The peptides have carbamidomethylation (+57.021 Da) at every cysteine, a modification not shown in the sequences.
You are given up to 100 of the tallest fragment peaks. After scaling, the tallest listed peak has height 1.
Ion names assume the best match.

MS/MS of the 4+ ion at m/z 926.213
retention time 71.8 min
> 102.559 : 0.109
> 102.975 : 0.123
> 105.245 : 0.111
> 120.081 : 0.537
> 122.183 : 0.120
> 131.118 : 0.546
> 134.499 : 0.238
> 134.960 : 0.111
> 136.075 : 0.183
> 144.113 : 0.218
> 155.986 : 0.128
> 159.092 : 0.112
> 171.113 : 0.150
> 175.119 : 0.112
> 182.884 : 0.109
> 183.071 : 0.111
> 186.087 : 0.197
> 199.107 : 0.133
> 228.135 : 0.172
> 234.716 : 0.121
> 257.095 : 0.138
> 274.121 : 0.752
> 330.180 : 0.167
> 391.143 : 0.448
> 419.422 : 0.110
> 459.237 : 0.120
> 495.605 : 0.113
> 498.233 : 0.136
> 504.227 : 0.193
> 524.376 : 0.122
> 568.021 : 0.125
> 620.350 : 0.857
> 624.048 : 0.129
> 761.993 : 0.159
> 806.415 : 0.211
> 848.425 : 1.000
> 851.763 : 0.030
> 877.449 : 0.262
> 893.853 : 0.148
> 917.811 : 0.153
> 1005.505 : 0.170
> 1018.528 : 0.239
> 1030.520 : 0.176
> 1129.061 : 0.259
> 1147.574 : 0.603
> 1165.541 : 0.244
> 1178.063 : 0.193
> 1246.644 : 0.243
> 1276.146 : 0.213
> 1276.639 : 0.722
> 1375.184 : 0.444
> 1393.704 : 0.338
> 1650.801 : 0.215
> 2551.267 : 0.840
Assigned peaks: y1 +R at 175.119 | y5 at 620.350 | y7 +GE at 806.415 | y8 +A at 877.449 | y9 +Q at 1005.505 | y10 +C at 1165.541 | y15 at 1650.801 | y20^2 at 1178.063 | y22 +PV at 2551.267 | y22^2 at 1276.146 | y24^2 +PT at 1375.184 | b2 +LC at 274.121 | b4-H2O at 504.227 | internal PT-CO at 171.113 | internal QG at 186.087 | internal PT at 199.107 | internal VQ at 228.135 | imm. F at 120.081 | imm. Y at 136.075 | imm. W at 159.092
Leading candidate: LCFTVQGFPTPVVQWYKDGSLICQAGEPGKYR, 90%
PTMs: only the fixed ones | Calculated monoisotopic mass: 3700.8170 Da | Matched intensity: 45% | Bonds covered: 11 of 31 | Organism: Mus musculus | Observed mass: 3700.823 Da | Residues whose order the peaks leave open: L1-C2, F3-F8, P9-T10, P11-V12, V13-K17, D18-I22, G26-E27, P28-Y31

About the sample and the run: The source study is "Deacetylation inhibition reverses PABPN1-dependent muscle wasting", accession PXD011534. In terms of species, the sample is from Mus musculus. Experimental condition: genotype: PABPN1 knockdown (shRNA); extract: acetyl-lysine peptide enrichment. Enzyme: trypsin. Analysis was carried out on Q Exactive.